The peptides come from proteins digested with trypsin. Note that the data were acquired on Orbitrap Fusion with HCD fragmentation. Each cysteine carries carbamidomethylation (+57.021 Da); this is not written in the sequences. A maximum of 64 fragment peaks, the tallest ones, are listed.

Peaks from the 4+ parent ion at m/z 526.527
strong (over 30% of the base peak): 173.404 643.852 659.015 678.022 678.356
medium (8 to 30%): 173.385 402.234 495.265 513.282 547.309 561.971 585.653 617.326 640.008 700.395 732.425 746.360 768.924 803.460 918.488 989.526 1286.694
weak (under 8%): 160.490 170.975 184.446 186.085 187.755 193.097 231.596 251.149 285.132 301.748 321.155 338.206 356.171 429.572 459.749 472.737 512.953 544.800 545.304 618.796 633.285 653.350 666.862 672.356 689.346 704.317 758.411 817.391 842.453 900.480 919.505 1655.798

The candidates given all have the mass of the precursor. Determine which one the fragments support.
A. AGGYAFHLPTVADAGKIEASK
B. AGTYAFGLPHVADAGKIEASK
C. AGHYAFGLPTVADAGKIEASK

AGGYAFHLPTVADAGKIEASK, option A. Counting the matched b and y ions gives 25 for A, 12 for B and 19 for C.

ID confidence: confident
Annotation:
| m/z | ion |
|---|---|
| 186.09 | b3 |
| 251.15 | internal HL |
| 285.13 | internal FH |
| 338.21 | y6²⁺ |
| 356.17 | internal AFH |
| 402.23 | y8²⁺ |
| 429.57 | y13³⁺ |
| 459.75 | y9²⁺ |
| 495.27 | y10²⁺ |
| 512.95 | y15³⁺ |
| 544.80 | y11²⁺ |
| 545.30 | y11²⁺ M+1 |
| 547.31 | y5 |
| 561.97 | y16³⁺ |
| 585.65 | y17³⁺ |
| 640.01 | y18³⁺ |
| 643.85 | y13²⁺ |
| 659.02 | y19³⁺ |
| 678.02 | y20³⁺ |
| 678.36 | y20³⁺ M+1 |
| 700.40 | y14²⁺ |
| 704.32 | b7 |
| 732.43 | y7 |
| 768.92 | y15²⁺ |
| 803.46 | y8 |
| 817.39 | b8 |
| 842.45 | y16²⁺ |
| 900.48 | y9-H2O |
| 918.49 | y9 |
| 989.53 | y10 |
| 1286.69 | y13 |